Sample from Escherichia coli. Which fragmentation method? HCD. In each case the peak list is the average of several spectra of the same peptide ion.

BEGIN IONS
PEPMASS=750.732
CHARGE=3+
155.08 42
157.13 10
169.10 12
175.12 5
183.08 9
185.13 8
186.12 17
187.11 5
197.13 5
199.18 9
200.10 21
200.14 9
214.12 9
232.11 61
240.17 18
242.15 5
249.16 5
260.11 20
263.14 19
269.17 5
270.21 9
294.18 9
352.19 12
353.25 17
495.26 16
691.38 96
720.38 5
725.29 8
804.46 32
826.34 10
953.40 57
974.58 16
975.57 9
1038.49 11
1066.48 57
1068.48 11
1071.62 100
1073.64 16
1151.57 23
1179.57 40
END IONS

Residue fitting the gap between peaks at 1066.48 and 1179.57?
The step is 113.09; leucine or isoleucine (L/I) has residue mass 113.08 and matches it.

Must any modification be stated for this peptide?
Yes, this peptide has carbamidomethylation on C1 and a sodium ion in place of a proton on D7.

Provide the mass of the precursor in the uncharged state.
It is 2249.174 Da, since (m/z − 1.00728) × 3 gives that value.

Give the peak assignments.
294.18 [y2] | 495.26 [y4] | 691.38 [y6] | 804.46 [y7] | 1071.62 [y10] | 260.11 [b2] | 725.29 [b7] | 953.40 [b9] | 1066.48 [b10] | 1179.57 [b11] | 232.11 [a2] | 1038.49 [a10] | 1151.57 [a11] | 155.08 [int PG] | 169.10 [int VS-H2O] | 187.11 [int VS] | 197.13 [int PV] | 242.15 [int AGI]

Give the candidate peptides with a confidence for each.
C[Carbamidomethyl]VSAGIDVEIIPGILPVSNFK plus a sodium ion in place of a proton (+21.982 Da), site not determined
Chance of being right: 99%

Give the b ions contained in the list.
b2, b7, b9, b10 and b11.

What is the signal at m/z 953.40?
The ion at m/z 953.40 is b9, corresponding to the first 9 residues (CVSAGIDVE), charge 1+.

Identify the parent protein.
5,10-methylenetetrahydrofolate reductase (metF, P0AEZ1), residues 198 to 218.